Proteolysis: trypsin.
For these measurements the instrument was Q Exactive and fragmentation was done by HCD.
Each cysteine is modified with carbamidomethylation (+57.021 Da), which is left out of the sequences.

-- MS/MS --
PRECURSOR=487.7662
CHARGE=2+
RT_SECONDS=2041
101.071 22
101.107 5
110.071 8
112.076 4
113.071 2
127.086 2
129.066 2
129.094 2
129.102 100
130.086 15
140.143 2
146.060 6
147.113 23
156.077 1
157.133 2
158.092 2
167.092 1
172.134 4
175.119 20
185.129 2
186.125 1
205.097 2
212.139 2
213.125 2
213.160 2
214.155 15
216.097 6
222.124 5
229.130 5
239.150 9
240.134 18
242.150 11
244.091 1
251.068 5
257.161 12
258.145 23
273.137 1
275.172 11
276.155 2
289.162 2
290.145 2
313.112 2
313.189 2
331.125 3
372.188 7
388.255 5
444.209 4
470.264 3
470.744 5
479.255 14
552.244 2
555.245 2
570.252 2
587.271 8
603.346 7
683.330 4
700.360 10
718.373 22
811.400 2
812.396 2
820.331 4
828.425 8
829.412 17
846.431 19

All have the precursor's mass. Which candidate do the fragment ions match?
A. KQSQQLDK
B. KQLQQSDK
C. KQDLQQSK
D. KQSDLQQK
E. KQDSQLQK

Pick E, KQDSQLQK.

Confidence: 99%
Fragment assignments: 101.071 [immonium Q], 101.107 [a1], 129.102 [y1-H2O], 130.086 [y1-NH3], 147.113 [y1], 214.155 [internal QL-CO], 216.097 [internal SQ], 239.150 [b2-H2O], 240.134 [b2-NH3], 242.150 [internal QL], 244.091 [internal QD], 257.161 [b2], 258.145 [y2-NH3], 275.172 [y2], 313.112 [internal QDS-H2O], 331.125 [internal QDS], 372.188 [b3], 388.255 [y3], 444.209 [internal DSQL], 479.255 [precursor-NH3++], 570.252 [b5-NH3], 603.346 [y5], 683.330 [b6-NH3], 700.360 [b6], 718.373 [y6], 811.400 [b7-NH3], 828.425 [b7], 829.412 [y7-NH3], 846.431 [y7]